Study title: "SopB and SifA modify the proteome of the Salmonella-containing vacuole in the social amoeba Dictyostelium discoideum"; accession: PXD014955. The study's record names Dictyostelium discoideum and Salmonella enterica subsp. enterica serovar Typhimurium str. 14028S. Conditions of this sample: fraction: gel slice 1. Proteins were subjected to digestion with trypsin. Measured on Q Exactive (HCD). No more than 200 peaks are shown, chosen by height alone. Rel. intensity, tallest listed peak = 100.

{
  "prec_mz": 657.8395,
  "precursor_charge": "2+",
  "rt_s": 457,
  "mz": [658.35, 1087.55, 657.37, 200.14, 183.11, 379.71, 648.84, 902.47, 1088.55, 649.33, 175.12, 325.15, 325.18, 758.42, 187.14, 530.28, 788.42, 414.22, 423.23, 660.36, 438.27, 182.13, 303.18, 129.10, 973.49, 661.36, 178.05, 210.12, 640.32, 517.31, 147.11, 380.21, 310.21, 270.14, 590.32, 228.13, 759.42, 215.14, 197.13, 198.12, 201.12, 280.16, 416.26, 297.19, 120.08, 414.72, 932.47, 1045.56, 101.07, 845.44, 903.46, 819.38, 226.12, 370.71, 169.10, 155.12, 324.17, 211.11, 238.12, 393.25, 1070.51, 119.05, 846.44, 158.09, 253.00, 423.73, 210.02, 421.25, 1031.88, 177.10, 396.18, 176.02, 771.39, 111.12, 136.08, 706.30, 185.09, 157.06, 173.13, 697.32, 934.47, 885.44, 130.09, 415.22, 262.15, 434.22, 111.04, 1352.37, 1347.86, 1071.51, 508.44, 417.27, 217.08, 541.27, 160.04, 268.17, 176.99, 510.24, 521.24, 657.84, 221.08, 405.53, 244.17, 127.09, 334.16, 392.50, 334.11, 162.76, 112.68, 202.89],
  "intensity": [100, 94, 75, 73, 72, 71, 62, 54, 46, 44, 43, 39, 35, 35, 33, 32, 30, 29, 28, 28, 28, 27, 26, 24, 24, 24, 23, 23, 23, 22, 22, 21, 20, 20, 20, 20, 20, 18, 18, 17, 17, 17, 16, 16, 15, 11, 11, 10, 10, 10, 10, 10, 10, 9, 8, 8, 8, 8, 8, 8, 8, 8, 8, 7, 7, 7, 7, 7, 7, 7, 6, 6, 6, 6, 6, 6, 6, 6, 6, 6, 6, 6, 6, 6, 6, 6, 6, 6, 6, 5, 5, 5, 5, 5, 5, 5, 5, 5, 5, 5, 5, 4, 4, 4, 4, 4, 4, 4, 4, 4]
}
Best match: QVNANQE(+14.02)TLQR
Confidence in the match: good, 90%
Modified residues: methylation on E7
Molecular formula: C53H91N19O20
Calculated monoisotopic mass: 1313.6688 Da
Precursor error: -3.3 ppm
Bonds covered: 8 of 10
Observed mass: 1313.664 Da
Order not shown by the fragments: Q1-V2, N3-A4
Fragment annotation: 1087.55 -> y9 | 200.14 -> a2 | 648.84 -> parent-18(2+) | 902.47 -> y7 | 1088.55 -> y9 isotope | 175.12 -> y1 | 325.15 -> b3-17 | 788.42 -> y6 | 660.36 -> y5 | 303.18 -> y2 | 661.36 -> y5 isotope | 210.12 -> b2-18 | 517.31 -> y4 | 228.13 -> b2 | 416.26 -> y3 | 101.07 -> a1 | 324.17 -> b3-18 | 211.11 -> b2-17 | 158.09 -> y1-17 | 396.18 -> b4-17 | 771.39 -> y6-17 | 885.44 -> y7-17 | 510.24 -> b5-17 | 657.84 -> parent(2+)